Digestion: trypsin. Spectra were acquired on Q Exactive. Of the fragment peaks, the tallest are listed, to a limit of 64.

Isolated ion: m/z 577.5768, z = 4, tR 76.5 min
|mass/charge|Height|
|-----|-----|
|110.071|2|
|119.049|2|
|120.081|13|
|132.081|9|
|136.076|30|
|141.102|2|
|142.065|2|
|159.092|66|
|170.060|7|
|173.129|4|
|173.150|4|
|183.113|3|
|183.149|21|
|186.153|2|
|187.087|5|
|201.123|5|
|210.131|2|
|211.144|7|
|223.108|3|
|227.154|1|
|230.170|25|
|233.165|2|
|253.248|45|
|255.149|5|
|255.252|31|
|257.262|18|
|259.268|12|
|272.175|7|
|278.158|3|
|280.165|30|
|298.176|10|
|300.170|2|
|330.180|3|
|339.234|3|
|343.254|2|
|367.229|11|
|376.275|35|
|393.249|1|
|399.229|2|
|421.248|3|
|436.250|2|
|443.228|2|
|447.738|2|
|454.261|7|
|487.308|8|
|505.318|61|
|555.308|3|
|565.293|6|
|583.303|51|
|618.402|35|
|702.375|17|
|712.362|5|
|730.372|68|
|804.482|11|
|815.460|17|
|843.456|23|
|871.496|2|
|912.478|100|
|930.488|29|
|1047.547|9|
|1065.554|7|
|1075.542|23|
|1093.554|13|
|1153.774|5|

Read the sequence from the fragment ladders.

Precursor m/z 577.5768 at 4+ works out to 2306.278 Da neutral mass.

y ladder as read from the C-terminus, with water plus a proton (19.018) as the base:
y1 376.275: +357.257 = K(+229.16)
y2 505.318: +129.043 = E
y3 618.402: +113.084 = L/I
y4 804.482: +186.080 = W
Gap from the last y ion to MH+: 1502.80 = an unread stretch

The b-ion series, read from the N-terminus, with a start of 1.007 (one proton):
b1 367.229: +366.222 = H with the terminal +229.16
b2 454.261: +87.032 = S
b3 583.303: +129.042 = E
b4 730.372: +147.069 = F
b5 843.456: +113.084 = L/I
b6 930.488: +87.032 = S
b7 1093.554: +163.066 = Y

The complement of y 804.482 lies 410.26 from b 1093.554: an unread stretch

Combined: (tmt)-HSEFLSY<gap 410.26>WLEK(tmt). These steps give only the mass of each gap. L stands for leucine or isoleucine, which have the same mass.

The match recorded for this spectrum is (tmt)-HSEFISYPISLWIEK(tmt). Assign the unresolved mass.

PISL accounts for the 410.26 gap (calc. 410.253).
The peptide's calculated mass is 2306.272 Da.

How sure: almost certain
Marked peaks:
m/z 376.275: y1
m/z 505.318: y2
m/z 618.402: y3
m/z 804.482: y4
m/z 367.229: b1
m/z 454.261: b2
m/z 583.303: b3
m/z 730.372: b4
m/z 843.456: b5
m/z 930.488: b6
m/z 1093.554: b7
m/z 487.308: y2-H2O
m/z 436.250: b2-H2O
m/z 565.293: b3-H2O
m/z 712.362: b4-H2O
m/z 912.478: b6-H2O
m/z 1075.542: b7-H2O
m/z 339.234: a1
m/z 555.308: a3
m/z 702.375: a4
m/z 815.460: a5
m/z 1065.554: a7
m/z 173.129: int(IS-CO)
m/z 183.113: int(IS-H2O)
m/z 183.149: int(PI-CO)
m/z 201.123: int(IS)
m/z 211.144: int(PI)
m/z 272.175: int(LW-CO)
m/z 280.165: int(PIS-H2O)
m/z 298.176: int(PIS)
m/z 300.170: int(LW)
m/z 110.071: H immonium
m/z 120.081: F immonium
m/z 136.076: Y immonium
m/z 159.092: W immonium
m/z 230.170: intact tag